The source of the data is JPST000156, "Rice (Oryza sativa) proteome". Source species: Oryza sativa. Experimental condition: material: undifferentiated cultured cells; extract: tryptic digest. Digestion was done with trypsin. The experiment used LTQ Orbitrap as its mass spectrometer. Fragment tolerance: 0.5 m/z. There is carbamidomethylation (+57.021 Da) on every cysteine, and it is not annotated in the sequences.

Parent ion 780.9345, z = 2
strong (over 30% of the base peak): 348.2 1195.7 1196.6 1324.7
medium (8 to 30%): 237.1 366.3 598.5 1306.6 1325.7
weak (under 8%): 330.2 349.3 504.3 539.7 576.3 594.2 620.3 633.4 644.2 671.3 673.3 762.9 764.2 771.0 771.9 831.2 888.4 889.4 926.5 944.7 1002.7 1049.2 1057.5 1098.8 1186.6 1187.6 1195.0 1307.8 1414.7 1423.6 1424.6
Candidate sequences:
1. HVEPPLSALLELDK | 99%
Explained intensity: 83% | Backbone bonds with an ion: 9 of 13 | Protein match: Acetyl-CoA carboxylase 2 (ACC2, B9FK36) | Organism: Oryza sativa | Precursor neutral mass: 1559.854 Da | Order not fixed by the main ion series: H1-V2, P5-L6, S7-A8, L12-D13
Fragment annotation: 237.1 (b2), 348.2 (b3-H2O), 366.3 (b3), 504.3 (y4), 598.5 (y11^2+), 673.3 (b6), 771.9 (precursor-H2O^2+), 831.2 (b8), 888.4 (y8), 889.4 (y8 M+1), 926.5 (b9-H2O), 944.7 (b9), 1057.5 (b10), 1098.8 (y10), 1186.6 (b11), 1195.7 (y11), 1196.6 (y11 M+1), 1306.6 (y12-H2O), 1324.7 (y12), 1325.7 (y12 M+1), 1414.7 (b13)